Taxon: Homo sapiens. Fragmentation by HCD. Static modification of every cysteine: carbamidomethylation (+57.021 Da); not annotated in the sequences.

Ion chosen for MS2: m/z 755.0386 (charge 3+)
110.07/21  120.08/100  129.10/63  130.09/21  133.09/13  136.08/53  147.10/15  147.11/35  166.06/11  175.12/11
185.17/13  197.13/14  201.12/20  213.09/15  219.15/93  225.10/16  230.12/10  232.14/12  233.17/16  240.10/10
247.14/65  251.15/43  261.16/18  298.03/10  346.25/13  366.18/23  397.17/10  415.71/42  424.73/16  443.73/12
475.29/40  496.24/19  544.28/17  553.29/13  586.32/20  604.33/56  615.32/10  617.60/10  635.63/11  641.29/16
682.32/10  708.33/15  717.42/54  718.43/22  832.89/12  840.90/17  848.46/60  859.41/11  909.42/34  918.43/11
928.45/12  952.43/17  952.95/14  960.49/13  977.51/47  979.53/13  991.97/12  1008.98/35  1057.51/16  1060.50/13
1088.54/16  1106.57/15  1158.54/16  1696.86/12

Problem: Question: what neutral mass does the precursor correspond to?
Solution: 2262.094 Da. Working: subtract the proton mass 1.00728 from the m/z, then multiply by 3.

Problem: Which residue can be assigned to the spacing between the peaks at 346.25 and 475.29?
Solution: The match is glutamate (E): gap 129.04, residue mass 129.04.

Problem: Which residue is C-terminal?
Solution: Lysine, written K.

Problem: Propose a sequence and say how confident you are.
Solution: {"VFISHSQEETQEMLEEAKK": "firm"}

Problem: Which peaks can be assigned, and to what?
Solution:
H immonium 110.07
F immonium 120.08
y1-H2O 129.10
y1-NH3 130.09
y1 147.11
int. IS 201.12
a2 219.15
int. SH 225.10
int. TQ 230.12
int. FI-CO 233.17
b2 247.14
int. FI 261.16
y3 346.25
y7^2 424.73
y4 475.29
y9-H2O^2 544.28
y9^2 553.29
y5-H2O 586.32
y5 604.33
b12^2 708.33
y6 717.42
y7 848.46
b8 928.45
y16^2 952.43
y8-NH3 960.49
y8 977.51
y17^2 1008.98
b9 1057.51
y9-NH3 1088.54
b10 1158.54

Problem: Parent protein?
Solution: Prefoldin subunit 4 (PFDN4, Q9NQP4), residues 74 to 92.

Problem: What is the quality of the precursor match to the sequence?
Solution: The calculated value is m/z 755.0352, and the resulting error is +4.5 ppm.

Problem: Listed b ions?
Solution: b2, b8, b9, b10 and b12.